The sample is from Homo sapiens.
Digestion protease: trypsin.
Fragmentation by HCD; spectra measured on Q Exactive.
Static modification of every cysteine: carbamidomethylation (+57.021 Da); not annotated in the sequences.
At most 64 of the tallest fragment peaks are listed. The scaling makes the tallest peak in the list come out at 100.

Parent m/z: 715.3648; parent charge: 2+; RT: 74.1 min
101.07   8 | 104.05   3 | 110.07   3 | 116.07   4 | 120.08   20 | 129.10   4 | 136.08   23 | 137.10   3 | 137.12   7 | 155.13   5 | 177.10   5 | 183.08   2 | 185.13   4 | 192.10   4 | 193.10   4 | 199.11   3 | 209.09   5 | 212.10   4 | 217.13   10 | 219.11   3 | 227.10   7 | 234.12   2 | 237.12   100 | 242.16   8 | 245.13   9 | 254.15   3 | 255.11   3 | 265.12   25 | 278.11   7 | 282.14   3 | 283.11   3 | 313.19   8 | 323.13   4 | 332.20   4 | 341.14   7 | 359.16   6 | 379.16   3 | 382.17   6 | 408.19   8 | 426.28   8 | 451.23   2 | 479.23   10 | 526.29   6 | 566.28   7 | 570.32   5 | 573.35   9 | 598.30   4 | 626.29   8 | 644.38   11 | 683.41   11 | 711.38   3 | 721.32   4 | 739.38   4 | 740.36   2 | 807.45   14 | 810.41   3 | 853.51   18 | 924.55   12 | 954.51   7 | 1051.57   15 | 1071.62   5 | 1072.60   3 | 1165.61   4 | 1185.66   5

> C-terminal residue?
Residue: lysine (K).

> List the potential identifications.
TYNPFYAFLASK[+8.0142] (firm)

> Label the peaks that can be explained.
{"120.08": "immonium F", "136.08": "immonium Y", "137.12": "y1-H2O", "155.13": "y1", "185.13": "LA internal", "212.10": "NP internal", "219.11": "AF internal", "237.12": "a2", "242.16": "y2", "265.12": "b2", "278.11": "YN internal", "313.19": "y3", "332.20": "AFL internal", "379.16": "b3", "382.17": "FYA internal", "408.19": "PFY internal", "426.28": "y4", "479.23": "PFYA internal", "526.29": "y9(2+)", "573.35": "y5", "626.29": "PFYAF internal", "644.38": "y6", "739.38": "PFYAFL internal", "807.45": "y7", "954.51": "y8", "1051.57": "y9", "1165.61": "y10"}

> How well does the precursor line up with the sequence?
Computed m/z 715.3657, giving -1.3 ppm error.

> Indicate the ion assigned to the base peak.
m/z 237.12 is identified as a2, representing the first 2 residues (TY), charge 1+, minus CO.

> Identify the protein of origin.
Nucleolar MIF4G domain-containing protein 1 (NOM1, Q5C9Z4), residues 702 to 713.